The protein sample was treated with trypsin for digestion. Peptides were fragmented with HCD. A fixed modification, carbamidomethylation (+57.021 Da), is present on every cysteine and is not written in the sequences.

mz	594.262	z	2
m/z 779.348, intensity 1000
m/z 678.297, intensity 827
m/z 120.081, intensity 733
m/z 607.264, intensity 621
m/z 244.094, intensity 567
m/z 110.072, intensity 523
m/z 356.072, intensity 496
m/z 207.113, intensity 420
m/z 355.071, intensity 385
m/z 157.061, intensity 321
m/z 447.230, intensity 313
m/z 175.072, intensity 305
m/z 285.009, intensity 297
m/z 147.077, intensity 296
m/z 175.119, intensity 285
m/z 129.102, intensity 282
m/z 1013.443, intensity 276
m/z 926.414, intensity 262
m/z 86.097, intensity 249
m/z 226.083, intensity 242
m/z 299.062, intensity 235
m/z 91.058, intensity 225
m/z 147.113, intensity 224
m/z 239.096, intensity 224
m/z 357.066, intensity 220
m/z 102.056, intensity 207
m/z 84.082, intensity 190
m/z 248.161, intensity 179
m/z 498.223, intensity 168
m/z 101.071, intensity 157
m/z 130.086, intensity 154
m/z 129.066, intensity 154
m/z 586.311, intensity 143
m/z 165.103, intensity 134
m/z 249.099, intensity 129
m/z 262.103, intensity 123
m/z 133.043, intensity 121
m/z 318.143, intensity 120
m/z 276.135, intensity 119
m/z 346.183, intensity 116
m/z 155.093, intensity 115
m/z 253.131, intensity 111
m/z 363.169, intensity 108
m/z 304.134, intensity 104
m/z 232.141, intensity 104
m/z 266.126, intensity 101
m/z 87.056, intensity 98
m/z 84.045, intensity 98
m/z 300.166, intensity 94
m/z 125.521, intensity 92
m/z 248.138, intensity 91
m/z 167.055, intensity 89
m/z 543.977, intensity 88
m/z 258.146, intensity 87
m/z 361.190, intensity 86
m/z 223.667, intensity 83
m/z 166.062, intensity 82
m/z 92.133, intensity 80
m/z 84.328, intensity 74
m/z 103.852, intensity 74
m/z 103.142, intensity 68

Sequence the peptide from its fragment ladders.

The precursor at m/z 594.262, charge 2+, has a neutral mass of 1186.509 Da.

Stepping through the y ions from the C-terminus, beginning from water plus a proton (19.018):
y1 175.119: +156.101 = R
y2 232.141: +57.022 = G
y3 346.183: +114.042 = N
y4 447.230: +101.047 = T
y5 607.264: +160.034 = C(+57.02)
y6 678.297: +71.033 = A
y7 779.348: +101.051 = T
y8 926.414: +147.066 = F
y9 1013.443: +87.029 = S
Difference between MH+ and the last y ion: 174.07 = maybe S + S

b fragments, read from the N-terminus, starting with one proton (1.007):
b2 175.072: +174.065 = maybe S + S
b3 262.103: +87.031 = S

What the steps support is [174.065 Da]SFTACTNGR; they leave the rest open.

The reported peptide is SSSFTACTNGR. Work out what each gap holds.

174.065: SS, 174.064 by calculation
The whole peptide comes to 1186.504 Da, against 1186.509 measured.

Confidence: 99%
Interpreted peaks: y1 175.119 | y2 232.141 | y3 346.183 | y4 447.230 | y5 607.264 | y5(2+) 304.134 | y6 678.297 | y7 779.348 | y8 926.414 | y9 1013.443 | b2 175.072 | b3 262.103 | y9-H2O(2+) 498.223 | b2-H2O 157.061 | b3-H2O 244.094 | a2 147.077 | immonium N 87.056 | immonium F 120.081 | immonium C(cam) 133.043